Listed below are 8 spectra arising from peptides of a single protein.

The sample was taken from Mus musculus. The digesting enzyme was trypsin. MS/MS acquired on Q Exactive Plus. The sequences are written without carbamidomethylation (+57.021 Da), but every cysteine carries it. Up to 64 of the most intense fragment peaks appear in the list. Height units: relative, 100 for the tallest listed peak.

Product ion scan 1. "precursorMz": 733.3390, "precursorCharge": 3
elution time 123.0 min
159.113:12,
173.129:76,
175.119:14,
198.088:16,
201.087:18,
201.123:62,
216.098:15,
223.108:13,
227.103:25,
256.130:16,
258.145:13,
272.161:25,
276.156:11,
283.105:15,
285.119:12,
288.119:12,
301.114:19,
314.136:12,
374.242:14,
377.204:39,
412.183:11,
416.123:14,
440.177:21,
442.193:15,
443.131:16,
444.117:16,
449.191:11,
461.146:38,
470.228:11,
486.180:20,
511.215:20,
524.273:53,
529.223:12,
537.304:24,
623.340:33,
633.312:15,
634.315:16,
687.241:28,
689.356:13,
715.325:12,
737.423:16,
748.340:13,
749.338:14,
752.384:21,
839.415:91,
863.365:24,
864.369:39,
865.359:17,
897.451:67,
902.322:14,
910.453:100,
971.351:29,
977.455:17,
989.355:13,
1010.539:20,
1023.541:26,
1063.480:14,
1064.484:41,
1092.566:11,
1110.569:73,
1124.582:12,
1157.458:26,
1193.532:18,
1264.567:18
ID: QDGCPESQSVSLASEVFTEK
How sure: 99%
Competing matches: none
Identified fragments: {"internal SL-CO": 173.129, "internal SL": 201.123, "a2": 216.098, "internal PE": 227.103, "y2-H2O": 258.145, "internal SLA": 272.161, "y2": 276.156, "b3-H2O": 283.105, "internal ASE": 288.119, "b3": 301.114, "internal PES": 314.136, "y3": 377.204, "internal PESQ": 442.193, "b4-H2O": 443.131, "b4-NH3": 444.117, "b4": 461.146, "y4": 524.273, "internal PESQS": 529.223, "y5": 623.340, "b6": 687.241, "y6": 752.384, "y7": 839.415, "y8": 910.453, "b9-H2O": 971.351, "b9": 989.355, "y9": 1023.541, "y10-H2O": 1092.566, "y10": 1110.569, "b11-H2O": 1157.458}

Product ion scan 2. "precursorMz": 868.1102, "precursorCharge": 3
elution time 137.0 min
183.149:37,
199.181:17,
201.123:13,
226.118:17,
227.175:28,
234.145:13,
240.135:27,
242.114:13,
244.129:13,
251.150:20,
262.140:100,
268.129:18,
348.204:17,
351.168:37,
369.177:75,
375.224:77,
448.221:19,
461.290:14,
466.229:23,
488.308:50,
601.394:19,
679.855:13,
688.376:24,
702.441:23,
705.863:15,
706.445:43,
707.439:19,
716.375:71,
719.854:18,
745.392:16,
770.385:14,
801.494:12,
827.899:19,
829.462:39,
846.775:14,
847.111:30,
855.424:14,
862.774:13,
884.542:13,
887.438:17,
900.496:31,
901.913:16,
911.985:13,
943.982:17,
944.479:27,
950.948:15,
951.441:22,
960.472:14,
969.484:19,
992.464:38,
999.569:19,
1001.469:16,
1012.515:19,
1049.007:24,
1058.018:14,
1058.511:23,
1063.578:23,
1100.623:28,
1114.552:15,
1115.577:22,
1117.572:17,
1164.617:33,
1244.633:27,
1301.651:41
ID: (-17.03)-QGVTPLHLASQEGHTDM(+15.99)VTLLLDK
How sure: 99%
Competing matches: none
Identified fragments: {"internal LL-CO": 199.181, "internal VT": 201.123, "internal LL": 227.175, "a3": 240.135, "y2-H2O": 244.129, "internal LH": 251.150, "y2": 262.140, "b3": 268.129, "internal PLH": 348.204, "b4-H2O": 351.168, "b4": 369.177, "y3": 375.224, "b5-H2O": 448.221, "internal PLHL": 461.290, "b5": 466.229, "y4": 488.308, "y5": 601.394, "y12++": 679.855, "a7": 688.376, "y6": 702.441, "b7": 716.375, "b14++": 719.854, "b15++": 770.385, "b16++": 827.899, "b8": 829.462, "parent-CH4SO+++": 846.775, "parent-CH4SO+++ 13C": 847.111, "y8-CH4SO": 884.542, "y16++": 887.438, "b9": 900.496, "y17-CH4SO++": 911.985, "y17++": 943.982, "y17++ 13C": 944.479, "b18++": 950.948, "b19-H2O++": 992.464, "y9-CH4SO": 999.569, "b19++": 1001.469, "y18++": 1012.515, "b20-H2O++": 1049.007, "b20++": 1058.018, "b20++ 13C": 1058.511, "y9": 1063.578, "y10-CH4SO": 1100.623, "b21++": 1114.552, "b11": 1115.577, "y20++": 1117.572, "y10": 1164.617, "b12": 1244.633, "b13": 1301.651}

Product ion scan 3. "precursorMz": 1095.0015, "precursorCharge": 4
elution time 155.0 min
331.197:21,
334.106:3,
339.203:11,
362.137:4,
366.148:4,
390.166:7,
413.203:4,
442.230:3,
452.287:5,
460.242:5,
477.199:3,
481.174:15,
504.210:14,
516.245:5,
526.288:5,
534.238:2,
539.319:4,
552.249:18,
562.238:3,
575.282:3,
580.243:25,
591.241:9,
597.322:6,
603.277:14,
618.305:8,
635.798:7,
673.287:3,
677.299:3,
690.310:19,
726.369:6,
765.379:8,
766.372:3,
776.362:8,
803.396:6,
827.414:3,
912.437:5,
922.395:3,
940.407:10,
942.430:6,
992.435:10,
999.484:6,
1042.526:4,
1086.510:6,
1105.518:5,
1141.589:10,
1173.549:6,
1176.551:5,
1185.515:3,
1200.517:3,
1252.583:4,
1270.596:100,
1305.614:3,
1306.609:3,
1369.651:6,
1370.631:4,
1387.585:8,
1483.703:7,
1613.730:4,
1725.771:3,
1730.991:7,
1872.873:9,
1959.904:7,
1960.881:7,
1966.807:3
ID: FAM(+15.99)DVPVSELAETDENSDPQIISPYENVPSSSFFSAEPSK
How sure: 99%
Competing matches: none
Identified fragments: {"y3": 331.197, "internal AM(+15.99)D": 334.106, "internal PQI": 339.203, "internal M(+15.99)DV": 362.137, "b3": 366.148, "internal PYE": 390.166, "internal PVSE": 413.203, "y4-H2O": 442.230, "internal PQII": 452.287, "y4": 460.242, "internal SPYE": 477.199, "b4": 481.174, "internal PYEN": 504.210, "b5-CH4SO": 516.245, "internal PVSEL": 526.288, "internal PQIIS": 539.319, "a5": 552.249, "b5-H2O": 562.238, "b5": 580.243, "internal PVSELA": 597.322, "internal PYENV": 603.277, "y6": 618.305, "y12++": 635.798, "b6": 677.299, "y7": 765.379, "b7": 776.362, "y8": 912.437, "b9": 992.435, "y9": 999.484, "y10": 1086.510, "b10": 1105.518, "y11": 1173.549, "b11": 1176.551, "y12-H2O": 1252.583, "y12": 1270.596, "b12": 1305.614, "b12 13C": 1306.609, "y13": 1369.651, "y14": 1483.703, "y17": 1872.873, "y18": 1959.904, "b18": 1966.807}

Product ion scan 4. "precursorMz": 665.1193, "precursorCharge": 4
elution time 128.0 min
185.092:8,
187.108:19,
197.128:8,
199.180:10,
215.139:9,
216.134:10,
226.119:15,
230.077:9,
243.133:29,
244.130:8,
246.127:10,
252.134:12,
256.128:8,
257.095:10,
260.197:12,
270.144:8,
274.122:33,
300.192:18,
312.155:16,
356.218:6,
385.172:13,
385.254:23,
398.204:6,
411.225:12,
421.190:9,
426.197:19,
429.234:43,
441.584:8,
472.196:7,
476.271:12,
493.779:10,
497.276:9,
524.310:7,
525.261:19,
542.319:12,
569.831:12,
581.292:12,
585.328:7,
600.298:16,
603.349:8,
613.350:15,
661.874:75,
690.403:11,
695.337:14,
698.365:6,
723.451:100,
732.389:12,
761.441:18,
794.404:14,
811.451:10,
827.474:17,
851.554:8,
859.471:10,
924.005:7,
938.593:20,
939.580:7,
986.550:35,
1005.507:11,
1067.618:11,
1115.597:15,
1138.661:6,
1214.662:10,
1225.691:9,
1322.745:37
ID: SVIEIPTAPVDNVPSAESKPQIPIR
How sure: 99%
Competing matches: none
Identified fragments: {"internal PS": 185.092, "b2": 187.108, "internal PV": 197.128, "internal IE-CO": 215.139, "internal SK": 216.134, "internal PQ": 226.119, "internal DN": 230.077, "internal IE": 243.133, "internal PTA-H2O": 252.134, "internal PSA": 256.128, "internal PTA": 270.144, "b3": 300.192, "internal PVD": 312.155, "internal IEI": 356.218, "internal PSAE": 385.172, "y3": 385.254, "internal NVPS": 398.204, "b4-H2O": 411.225, "internal PVDN": 426.197, "b4": 429.234, "y12+++": 441.584, "b5-H2O": 524.310, "b5": 542.319, "y10++": 569.831, "internal PTAPVD": 581.292, "internal PSAESK": 600.298, "y11++": 613.350, "y12++": 661.874, "y6": 723.451, "b8": 811.451, "y7": 851.554, "y17++": 924.005, "y9": 1067.618, "y10": 1138.661, "y11": 1225.691, "y12": 1322.745}

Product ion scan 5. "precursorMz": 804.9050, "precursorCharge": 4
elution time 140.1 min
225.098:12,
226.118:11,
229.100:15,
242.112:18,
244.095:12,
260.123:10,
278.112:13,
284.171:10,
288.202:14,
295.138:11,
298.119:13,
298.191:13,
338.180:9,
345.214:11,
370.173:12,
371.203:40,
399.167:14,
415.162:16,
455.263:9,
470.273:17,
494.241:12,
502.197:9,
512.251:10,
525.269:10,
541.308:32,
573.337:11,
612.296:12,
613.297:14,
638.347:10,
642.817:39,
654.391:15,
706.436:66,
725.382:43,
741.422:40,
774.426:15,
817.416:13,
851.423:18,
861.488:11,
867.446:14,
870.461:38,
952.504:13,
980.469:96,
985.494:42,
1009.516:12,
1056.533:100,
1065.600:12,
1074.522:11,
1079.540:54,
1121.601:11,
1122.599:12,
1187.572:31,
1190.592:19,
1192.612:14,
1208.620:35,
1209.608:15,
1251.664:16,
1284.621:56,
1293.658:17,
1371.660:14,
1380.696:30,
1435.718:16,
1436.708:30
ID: SPQGLELPLPNRDSEVLSPMADESLAVSHK
How sure: 90%
Competing matches: none
Identified fragments: {"internal SH": 225.098, "internal PQ": 226.118, "internal PM": 229.100, "y2": 284.171, "b3-H2O": 295.138, "b4": 370.173, "y3": 371.203, "internal PMAD": 415.162, "y4": 470.273, "internal PQGLE": 525.269, "y5": 541.308, "b6": 612.296, "internal PQGLEL": 638.347, "y12++": 642.817, "y6": 654.391, "b7": 725.382, "y7": 741.422, "b15++": 817.416, "y8": 870.461, "y9": 985.494, "y10": 1056.533, "y11": 1187.572, "y12": 1284.621, "y13": 1371.660}

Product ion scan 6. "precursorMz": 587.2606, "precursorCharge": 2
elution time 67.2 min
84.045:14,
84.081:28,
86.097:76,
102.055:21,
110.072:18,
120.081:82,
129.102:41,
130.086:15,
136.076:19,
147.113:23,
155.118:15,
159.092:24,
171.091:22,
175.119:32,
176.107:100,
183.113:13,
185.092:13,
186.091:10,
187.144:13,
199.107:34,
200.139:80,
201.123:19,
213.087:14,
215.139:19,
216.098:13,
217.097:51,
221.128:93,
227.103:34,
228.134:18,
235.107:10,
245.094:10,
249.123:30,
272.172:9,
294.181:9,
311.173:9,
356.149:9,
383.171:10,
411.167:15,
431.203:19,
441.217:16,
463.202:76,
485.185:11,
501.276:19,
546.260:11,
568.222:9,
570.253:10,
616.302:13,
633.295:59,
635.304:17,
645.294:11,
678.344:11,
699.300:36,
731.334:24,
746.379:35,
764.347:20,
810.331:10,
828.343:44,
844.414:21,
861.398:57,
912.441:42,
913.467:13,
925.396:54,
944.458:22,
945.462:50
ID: FTPEEEM(+15.99)FK
How sure: 99%
Competing matches: none
Identified fragments: {"Imm-E-H2O": 84.045, "Imm-K-NH3": 84.081, "Imm-E": 102.055, "Imm-F": 120.081, "y1-H2O": 129.102, "y1-NH3": 130.086, "y1": 147.113, "a2": 221.128, "b2": 249.123, "y2": 294.181, "y7-CH4SO++": 431.203, "y3": 441.217, "y7++": 463.202, "internal PEEE": 485.185, "y4": 570.253, "y5-CH4SO": 635.304, "y5": 699.300, "y6-CH4SO": 764.347, "y6-H2O": 810.331, "y6": 828.343, "y7-CH4SO": 861.398, "y7": 925.396}
Apparently also in the isolation window: NITLDDASAPR (2+, m/z 586.80): y1 175.119, b2 228.134, y2 272.172, y5 501.276, y6 616.302, y7 731.334, y8 844.414, y9 945.462

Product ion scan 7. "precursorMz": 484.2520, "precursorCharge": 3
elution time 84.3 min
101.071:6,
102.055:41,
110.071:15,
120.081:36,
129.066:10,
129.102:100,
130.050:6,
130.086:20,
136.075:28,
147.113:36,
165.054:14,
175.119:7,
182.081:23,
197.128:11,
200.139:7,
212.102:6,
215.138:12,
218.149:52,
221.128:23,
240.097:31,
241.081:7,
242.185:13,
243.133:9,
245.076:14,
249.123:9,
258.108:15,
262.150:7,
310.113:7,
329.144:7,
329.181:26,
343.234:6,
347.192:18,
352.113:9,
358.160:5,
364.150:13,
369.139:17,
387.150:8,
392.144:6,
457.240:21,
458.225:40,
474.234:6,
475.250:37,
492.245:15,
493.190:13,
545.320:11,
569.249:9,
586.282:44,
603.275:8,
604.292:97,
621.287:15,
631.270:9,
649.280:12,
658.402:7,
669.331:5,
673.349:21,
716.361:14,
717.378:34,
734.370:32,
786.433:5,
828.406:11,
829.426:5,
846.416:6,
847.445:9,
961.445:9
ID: IKTFDELEQEAK
How sure: 99%
Competing matches: none
Identified fragments: {"Imm-Q": 101.071, "Imm-E": 102.055, "Imm-F": 120.081, "y1-H2O": 129.102, "y1-NH3": 130.086, "y1": 147.113, "y2-H2O": 200.139, "internal EL-CO": 215.138, "y2": 218.149, "internal TF-CO": 221.128, "internal EQ-H2O": 240.097, "b2": 242.185, "internal EL": 243.133, "internal DE": 245.076, "internal TF": 249.123, "internal EQ": 258.108, "internal QEA": 329.144, "y3-H2O": 329.181, "b3": 343.234, "y3": 347.192, "internal DEL": 358.160, "internal TFD": 364.150, "internal EQE-H2O": 369.139, "internal EQE": 387.150, "internal FDE": 392.144, "y4-H2O": 457.240, "y4-NH3": 458.225, "y4": 475.250, "internal KTFD": 492.245, "internal TFDE": 493.190, "y5-H2O": 586.282, "y5": 604.292, "y11++": 669.331, "b6-H2O": 716.361, "y6": 717.378, "b6": 734.370, "y7-H2O": 828.406, "y7": 846.416, "y8": 961.445}

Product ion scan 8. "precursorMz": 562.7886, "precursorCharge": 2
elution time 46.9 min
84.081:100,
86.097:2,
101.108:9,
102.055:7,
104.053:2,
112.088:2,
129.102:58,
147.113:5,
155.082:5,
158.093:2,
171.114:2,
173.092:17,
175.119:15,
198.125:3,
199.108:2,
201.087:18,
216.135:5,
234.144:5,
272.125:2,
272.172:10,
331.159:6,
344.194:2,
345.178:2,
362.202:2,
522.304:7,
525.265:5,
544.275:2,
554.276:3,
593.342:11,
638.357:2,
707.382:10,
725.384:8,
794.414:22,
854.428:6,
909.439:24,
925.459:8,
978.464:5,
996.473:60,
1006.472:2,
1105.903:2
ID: KSDSNASFLR
How sure: 99%
Competing matches: none
Identified fragments: {"Imm-K-NH3": 84.081, "Imm-L/I": 86.097, "a1": 101.108, "Imm-R-NH3": 112.088, "y1-NH3": 158.093, "y1": 175.119, "b2-H2O": 198.125, "b2-NH3": 199.108, "b2": 216.135, "b3": 331.159, "y4": 522.304, "parent-NH3++": 554.276, "y5": 593.342, "y6": 707.382, "y7": 794.414, "y8": 909.439, "y9-H2O": 978.464, "y9": 996.473}

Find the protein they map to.
Ankyrin-2 (Ank2, Q8C8R3).